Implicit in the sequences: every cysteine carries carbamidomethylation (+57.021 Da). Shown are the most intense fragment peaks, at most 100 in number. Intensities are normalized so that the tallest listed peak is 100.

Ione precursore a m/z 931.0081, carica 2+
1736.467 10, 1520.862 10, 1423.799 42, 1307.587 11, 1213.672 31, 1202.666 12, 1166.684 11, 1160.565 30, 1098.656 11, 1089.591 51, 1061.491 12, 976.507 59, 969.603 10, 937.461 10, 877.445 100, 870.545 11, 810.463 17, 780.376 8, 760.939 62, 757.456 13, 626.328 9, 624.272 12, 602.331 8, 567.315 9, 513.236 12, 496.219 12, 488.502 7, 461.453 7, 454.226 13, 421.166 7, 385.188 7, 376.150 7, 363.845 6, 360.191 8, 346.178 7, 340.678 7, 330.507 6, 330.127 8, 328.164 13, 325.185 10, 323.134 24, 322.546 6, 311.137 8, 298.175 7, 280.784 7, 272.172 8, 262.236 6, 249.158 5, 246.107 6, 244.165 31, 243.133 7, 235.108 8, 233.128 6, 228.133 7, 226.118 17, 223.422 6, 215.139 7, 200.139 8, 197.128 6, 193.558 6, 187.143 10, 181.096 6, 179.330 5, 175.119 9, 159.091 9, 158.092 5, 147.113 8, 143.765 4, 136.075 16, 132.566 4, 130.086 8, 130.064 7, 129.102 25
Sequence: EPNPPIDEVITTGIIPR (confidence 0.99)
PTMs: none; Chemical formula: C83H137N21O27; Calculated monoisotopic mass: 1859.9993 Da; Error: +1.3 ppm; Cleavages seen: 9 of 16; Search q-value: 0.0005; Protein match: Importin subunit alpha (MEDL_35633, A0A8S3SQD9); Location: 113-129; Protein's organism: Mytilus edulis; Measured neutral mass: 1860.002 Da; Residues whose order the peaks leave open: E1-N3, P5-I6, T11-I15
Peak labels: 158.092 [y1-NH3], 175.119 [y1], 272.172 [y2], 323.134 [b3-H2O], 421.166 [b4-NH3], 757.456 [y7], 760.939 [y14++], 870.545 [y8], 969.603 [y9], 1098.656 [y10], 1213.672 [y11], 1423.799 [y13], 1520.862 [y14]

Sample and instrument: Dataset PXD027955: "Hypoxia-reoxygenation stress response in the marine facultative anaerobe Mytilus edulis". Material from Mytilus edulis was analysed. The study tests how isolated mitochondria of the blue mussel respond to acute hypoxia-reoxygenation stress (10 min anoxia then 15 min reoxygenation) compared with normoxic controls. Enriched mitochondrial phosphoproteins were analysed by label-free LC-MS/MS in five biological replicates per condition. Sample conditions: material: digestive gland mitochondria; extract: phosphoprotein enrichment; treatment: hypoxia-reoxygenation (10 min anoxia, 15 min reoxygenation). Digestion: trypsin. Mass spectrometer: Q Exactive.